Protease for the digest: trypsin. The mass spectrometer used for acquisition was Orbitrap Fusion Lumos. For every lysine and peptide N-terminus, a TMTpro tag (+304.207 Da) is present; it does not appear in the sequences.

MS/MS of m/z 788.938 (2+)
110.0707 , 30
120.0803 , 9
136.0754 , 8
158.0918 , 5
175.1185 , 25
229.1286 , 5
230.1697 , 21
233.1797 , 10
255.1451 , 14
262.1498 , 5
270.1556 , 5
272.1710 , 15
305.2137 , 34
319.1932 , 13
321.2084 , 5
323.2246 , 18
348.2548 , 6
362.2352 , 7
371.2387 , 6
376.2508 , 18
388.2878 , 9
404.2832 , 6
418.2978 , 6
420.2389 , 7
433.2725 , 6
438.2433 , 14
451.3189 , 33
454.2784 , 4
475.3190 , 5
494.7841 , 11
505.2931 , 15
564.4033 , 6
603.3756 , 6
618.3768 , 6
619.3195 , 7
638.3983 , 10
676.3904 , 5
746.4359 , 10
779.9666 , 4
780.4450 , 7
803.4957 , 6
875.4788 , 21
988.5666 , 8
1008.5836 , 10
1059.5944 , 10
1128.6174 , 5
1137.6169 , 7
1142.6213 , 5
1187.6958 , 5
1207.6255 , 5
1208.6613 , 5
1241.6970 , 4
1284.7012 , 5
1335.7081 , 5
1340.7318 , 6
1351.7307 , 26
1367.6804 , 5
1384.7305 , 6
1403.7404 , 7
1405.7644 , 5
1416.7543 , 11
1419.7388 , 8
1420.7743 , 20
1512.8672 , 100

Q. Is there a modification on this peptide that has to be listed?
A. Yes, list oxidation on M8.

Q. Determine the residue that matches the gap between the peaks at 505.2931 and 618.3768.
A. The match is leucine or isoleucine (L/I): gap 113.0837, residue mass 113.0841.

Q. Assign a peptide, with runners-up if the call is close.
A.
1) AEIQELAM[Oxidation]VPR | 99%

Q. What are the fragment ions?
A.
158.0918 → y1-NH3
175.1185 → y1
255.1451 → y2-NH3
272.1710 → y2
305.2137 → tag ion
348.2548 → a1
371.2387 → y3
376.2508 → b1
454.2784 → y4-CH4SO
505.2931 → b2
618.3768 → b3
638.3983 → y6-CH4SO
746.4359 → b4
875.4788 → b5
988.5666 → b6
1008.5836 → y9-CH4SO
1059.5944 → b7
1137.6169 → y10-CH4SO
1241.6970 → b9-CH4SO

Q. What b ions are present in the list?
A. b1, b2, b3, b4, b5, b6 and b7.

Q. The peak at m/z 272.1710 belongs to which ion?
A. The signal at m/z 272.1710 corresponds to y2, namely the last 2 residues (PR), charge 1+.

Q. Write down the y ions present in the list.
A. y1, y2 and y3.

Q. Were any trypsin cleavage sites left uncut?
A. Zero.